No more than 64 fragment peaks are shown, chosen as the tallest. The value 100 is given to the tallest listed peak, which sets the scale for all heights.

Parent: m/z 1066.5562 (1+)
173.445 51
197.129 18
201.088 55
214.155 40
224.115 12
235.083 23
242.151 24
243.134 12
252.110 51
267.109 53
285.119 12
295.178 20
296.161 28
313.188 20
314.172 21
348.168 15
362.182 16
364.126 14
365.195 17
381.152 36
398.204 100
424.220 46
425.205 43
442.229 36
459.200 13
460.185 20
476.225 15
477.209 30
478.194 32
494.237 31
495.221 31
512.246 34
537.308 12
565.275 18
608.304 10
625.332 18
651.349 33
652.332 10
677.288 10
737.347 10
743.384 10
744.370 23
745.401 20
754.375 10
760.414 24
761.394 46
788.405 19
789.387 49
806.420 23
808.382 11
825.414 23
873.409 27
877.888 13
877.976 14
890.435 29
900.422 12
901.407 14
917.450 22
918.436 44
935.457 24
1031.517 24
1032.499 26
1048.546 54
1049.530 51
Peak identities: AE internal (201.088), a2 (214.155), NH-CO internal (224.115), b2 (242.151), y2-H2O (243.134), NH internal (252.110), HE internal (267.109), IAE-H2O internal (296.161), b3 (313.188), IAE internal (314.172), LNH internal (365.195), NHE internal (381.152), y3 (398.204), b4-H2O (424.220), b4-NH3 (425.205), b4 (442.229), y4-H2O (494.237), y4-NH3 (495.221), y4 (512.246), b5-H2O (537.308), y5-NH3 (608.304), y5 (625.332), b6-H2O (651.349), b6-NH3 (652.332), y6-NH3 (737.347), y6 (754.375), b7-H2O (788.405), b7-NH3 (789.387), b7 (806.420), y7-NH3 (808.382), y7 (825.414), b8-H2O (917.450), b8-NH3 (918.436), b8 (935.457), precursor-H2O (1048.546), precursor-NH3 (1049.530)
Match: QIAELNHEL
Probability: 99%
Modified residues: none | Calculated monoisotopic mass: 1065.5455 Da | Matched intensity: 65% | Bond coverage: 7 of 8 | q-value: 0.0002 | Measured neutral mass: 1065.549 Da | Residues whose order the peaks leave open: Q1-I2

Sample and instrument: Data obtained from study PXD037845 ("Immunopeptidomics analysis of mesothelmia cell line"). The biological source of the sample is Homo sapiens. Measurement was carried out with no protease digestion. MS instrument: Orbitrap Fusion.